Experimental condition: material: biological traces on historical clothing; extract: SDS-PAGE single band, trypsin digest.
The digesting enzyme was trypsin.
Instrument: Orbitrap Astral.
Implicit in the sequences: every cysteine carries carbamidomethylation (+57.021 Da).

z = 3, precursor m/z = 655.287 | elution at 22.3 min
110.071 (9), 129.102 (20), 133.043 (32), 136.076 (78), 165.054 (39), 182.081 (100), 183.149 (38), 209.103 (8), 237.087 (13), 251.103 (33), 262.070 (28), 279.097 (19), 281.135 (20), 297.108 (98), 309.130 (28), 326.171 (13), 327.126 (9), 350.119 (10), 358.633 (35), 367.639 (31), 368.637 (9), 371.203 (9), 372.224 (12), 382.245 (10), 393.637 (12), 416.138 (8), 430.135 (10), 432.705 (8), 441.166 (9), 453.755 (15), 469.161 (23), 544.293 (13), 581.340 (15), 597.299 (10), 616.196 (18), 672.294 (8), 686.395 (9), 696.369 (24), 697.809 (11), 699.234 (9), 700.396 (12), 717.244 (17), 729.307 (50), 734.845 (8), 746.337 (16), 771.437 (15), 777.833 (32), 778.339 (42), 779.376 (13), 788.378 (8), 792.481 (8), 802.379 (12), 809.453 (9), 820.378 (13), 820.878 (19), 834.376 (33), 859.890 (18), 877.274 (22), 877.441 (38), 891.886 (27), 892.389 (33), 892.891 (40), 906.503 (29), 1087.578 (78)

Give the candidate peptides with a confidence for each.
1. GGGHCM(ox)TCPIVRDPIDY 99%

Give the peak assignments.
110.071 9 imm H
129.102 20 ?
133.043 32 imm C(cam)
136.076 78 imm Y
165.054 39 ?
182.081 100 y(1)
183.149 38 ?
209.103 8 ?
237.087 13 ?
251.103 33 ?
262.070 28 ?
279.097 19 y(2)-H2O
281.135 20 a(4)
297.108 98 y(2)
309.130 28 b(4)
326.171 13 int DPI
327.126 9 ?
350.119 10 b(7)-H2O++
358.633 35 ?
367.639 31 ?
368.637 9 ?
371.203 9 int VRD
372.224 12 ?
382.245 10 ?
393.637 12 ?
416.138 8 ?
430.135 10 b(8)-H2O++
432.705 8 ?
441.166 9 a(5)
453.755 15 ?
469.161 23 b(5)
544.293 13 y(9)++
581.340 15 int PIVRD
597.299 10 ?
616.196 18 b(6)
672.294 8 ?
686.395 9 ?
696.369 24 ?
697.809 11 ?
699.234 9 b(7)-H2O
700.396 12 ?
717.244 17 b(7)
729.307 50 b(13)++
734.845 8 ?
746.337 16 ?
771.437 15 ?
777.833 32 b(14)++
778.339 42 b(14)++ iso1
779.376 13 ?
788.378 8 ?
792.481 8 ?
802.379 12 ?
809.453 9 ?
820.378 13 ?
820.878 19 ?
834.376 33 b(15)++
859.890 18 ?
877.274 22 b(8)
877.441 38 y(7)
891.886 27 b(16)++
892.389 33 b(16)++ iso1
892.891 40 b(16)++ iso2
906.503 29 ?
1087.578 78 y(9)

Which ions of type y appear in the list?
y1, y2, y7 and y9.

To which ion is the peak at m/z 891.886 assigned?
Peak m/z 891.886 -> b(16)++: the first 16 residues (GGGHCMTCPIVRDPID), charge 2+.